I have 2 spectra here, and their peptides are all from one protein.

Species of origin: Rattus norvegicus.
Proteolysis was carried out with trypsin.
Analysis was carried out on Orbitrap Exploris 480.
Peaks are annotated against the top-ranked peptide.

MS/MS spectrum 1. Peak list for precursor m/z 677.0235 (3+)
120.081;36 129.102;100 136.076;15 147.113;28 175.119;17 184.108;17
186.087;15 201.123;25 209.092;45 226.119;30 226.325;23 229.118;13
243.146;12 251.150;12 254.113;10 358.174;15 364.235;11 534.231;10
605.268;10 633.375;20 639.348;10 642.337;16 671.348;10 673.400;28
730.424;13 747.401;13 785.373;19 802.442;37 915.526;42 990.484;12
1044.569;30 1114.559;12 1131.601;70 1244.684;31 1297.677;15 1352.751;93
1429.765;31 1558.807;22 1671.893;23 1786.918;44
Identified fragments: y1-H2O (129.10), y1 (147.11), int GQ (186.09), int LS (201.12), b2-NH3 (226.12), int DL (229.12), b2 (243.15), b3 (358.17), parent-NH3+++ (671.35), y5 (673.40), b7 (785.37), y6 (802.44), y7 (915.53), y8 (1044.57), y9 (1131.60), y10 (1244.68), y12 (1429.77), y13 (1558.81), y14 (1671.89), y15 (1786.92)
Proposed peptide: NKDLEGQLSELEQRLEK
Assignment confidence: 99%
Likely co-fragmented peptide: LHLPTAPPPLNEGESLVSR (3+, m/z 676.37): y1 (175.12), b2 (251.15), b3 (364.24), b6 (633.38), b7 (730.42), y7 (747.40), y9 (990.48), y12 (1297.68)

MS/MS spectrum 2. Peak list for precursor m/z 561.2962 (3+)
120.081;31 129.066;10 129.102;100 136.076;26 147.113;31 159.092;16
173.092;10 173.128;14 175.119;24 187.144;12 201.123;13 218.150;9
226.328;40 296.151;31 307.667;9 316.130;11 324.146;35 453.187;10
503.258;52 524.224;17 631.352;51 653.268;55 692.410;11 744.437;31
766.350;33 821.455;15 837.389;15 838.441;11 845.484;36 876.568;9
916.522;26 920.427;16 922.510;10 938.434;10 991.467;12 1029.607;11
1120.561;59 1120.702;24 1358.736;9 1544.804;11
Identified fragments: y1-H2O (129.10), y1 (147.11), W immonium (159.09), int AT (173.09), y2-NH3 (201.12), y2 (218.15), a2 (296.15), y6-NH3++ (307.67), int WE (316.13), b2 (324.15), b3 (453.19), y5 (503.26), b4 (524.22), y6 (631.35), b5 (653.27), y7 (744.44), b6 (766.35), b7 (837.39), y8 (845.48), y9 (916.52), b8-H2O (920.43), b8 (938.43), y10 (1029.61), y13 (1358.74), y14 (1544.80)
Proposed peptide: HWEAELATLKGNNAK
Assignment confidence: 90%

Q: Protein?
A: Homer protein homolog 1 (Homer1, Q9Z214).

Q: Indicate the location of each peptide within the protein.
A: HWEAELATLKGNNAK (194-208), NKDLEGQLSELEQRLEK (310-326).

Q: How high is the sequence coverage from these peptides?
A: Coverage by residue: 32 of 366 (9%).